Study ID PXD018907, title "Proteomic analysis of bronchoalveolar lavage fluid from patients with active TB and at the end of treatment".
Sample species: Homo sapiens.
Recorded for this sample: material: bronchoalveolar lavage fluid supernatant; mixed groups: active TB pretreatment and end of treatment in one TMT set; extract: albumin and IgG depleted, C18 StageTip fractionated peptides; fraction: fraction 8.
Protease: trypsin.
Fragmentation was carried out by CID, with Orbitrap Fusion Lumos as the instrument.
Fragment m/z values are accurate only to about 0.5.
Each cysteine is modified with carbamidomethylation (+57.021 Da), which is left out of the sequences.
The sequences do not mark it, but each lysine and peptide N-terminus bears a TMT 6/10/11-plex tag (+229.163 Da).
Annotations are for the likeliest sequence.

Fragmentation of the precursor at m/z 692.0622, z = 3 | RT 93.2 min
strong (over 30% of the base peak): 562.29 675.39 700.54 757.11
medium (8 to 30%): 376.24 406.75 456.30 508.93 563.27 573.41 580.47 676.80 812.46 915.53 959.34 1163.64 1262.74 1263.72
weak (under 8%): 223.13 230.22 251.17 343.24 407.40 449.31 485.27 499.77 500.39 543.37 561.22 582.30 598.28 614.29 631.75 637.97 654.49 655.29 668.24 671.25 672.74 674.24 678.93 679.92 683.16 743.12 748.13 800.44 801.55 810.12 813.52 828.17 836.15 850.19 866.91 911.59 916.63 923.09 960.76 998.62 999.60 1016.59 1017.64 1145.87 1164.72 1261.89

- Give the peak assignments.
  376.24 = y1; 562.29 = y2; 675.39 = y3; 812.46 = y4; 406.75 = y4 2+; 911.59 = y5; 580.47 = y7 2+; 637.97 = y8 2+; 810.12 = y12 2+; 343.24 = b1; 456.30 = b2; 543.37 = b3; 614.29 = b4; 671.25 = b5; 800.44 = b6; 915.53 = b7; 1016.59 = b8; 508.93 = b8 2+; 1163.64 = b9; 582.30 = b9 2+; 1262.74 = b10; 631.75 = b10 2+; 700.54 = b11 2+; 757.11 = b12 2+; 449.31 = b7-H2O 2+; 499.77 = b8-H2O 2+; 573.41 = b9-H2O 2+; 563.27 = y2 isotope; 801.55 = b6 isotope; 813.52 = y4 isotope; 916.63 = b7 isotope; 1017.64 = b8 isotope; 1164.72 = b9 isotope; 1263.72 = b10 isotope

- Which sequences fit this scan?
  LLSAGEDTFVHIWK
Posterior probability: 99%
Competing matches: nothing close

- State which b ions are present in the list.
  b1, b2, b3, b4, b5, b6, b7, b8, b9, b10, b11 and b12.